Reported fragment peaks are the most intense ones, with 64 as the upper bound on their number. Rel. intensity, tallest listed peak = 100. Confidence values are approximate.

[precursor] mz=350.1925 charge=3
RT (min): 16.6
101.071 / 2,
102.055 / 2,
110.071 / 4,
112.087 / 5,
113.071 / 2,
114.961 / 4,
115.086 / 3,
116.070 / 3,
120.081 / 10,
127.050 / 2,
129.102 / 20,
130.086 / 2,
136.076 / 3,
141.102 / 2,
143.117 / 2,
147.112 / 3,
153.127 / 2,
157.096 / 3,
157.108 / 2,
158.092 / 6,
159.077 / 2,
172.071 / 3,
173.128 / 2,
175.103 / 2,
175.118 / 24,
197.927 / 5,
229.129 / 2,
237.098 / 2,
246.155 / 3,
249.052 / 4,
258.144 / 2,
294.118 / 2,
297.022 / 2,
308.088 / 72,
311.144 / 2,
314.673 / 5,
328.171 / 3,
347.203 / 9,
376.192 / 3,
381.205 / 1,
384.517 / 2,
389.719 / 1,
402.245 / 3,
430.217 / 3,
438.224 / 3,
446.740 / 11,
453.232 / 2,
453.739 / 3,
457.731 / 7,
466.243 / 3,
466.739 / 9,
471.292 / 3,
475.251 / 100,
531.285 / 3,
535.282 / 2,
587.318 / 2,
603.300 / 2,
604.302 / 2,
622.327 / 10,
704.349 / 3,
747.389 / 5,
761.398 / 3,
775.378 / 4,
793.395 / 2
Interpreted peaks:
| m/z | ion |
|---|---|
| 175.118 | y1 +R |
| 246.155 | y2 +A |
| 347.203 | y3 +T |
| 622.327 | y5 +FQ |
| 389.719 | y6++ +R |
| 446.740 | y7++ +N |
| 475.251 | y8++ +G |
| 157.096 | b2 +VG |
| 157.108 | y1-H2O |
| 158.092 | y1-NH3 |
| 229.129 | y2-NH3 |
| 761.398 | y6-NH3 |
| 381.205 | y6-NH3++ |
| 438.224 | y7-NH3++ |
| 466.243 | y8-H2O++ |
| 466.739 | y8-NH3++ |
| 129.102 | a2 |
| 172.071 | int GN |
| 328.171 | int GNR |
| 101.071 | imm(Q) |
| 112.087 | imm(R-NH3) |
| 120.081 | imm(F) |
Candidate peptides:
- VGNRFQTAR (confidence 99%)
Bonds covered: 7 of 8
Protein's organism: Homo sapiens
Measured neutral mass: 1047.556 Da
Order not shown by the fragments: F5-Q6

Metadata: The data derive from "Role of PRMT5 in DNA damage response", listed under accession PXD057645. The sample was obtained from Homo sapiens. Proteolytic enzyme: trypsin. The spectra come from Orbitrap Exploris 240, and fragmentation was by HCD.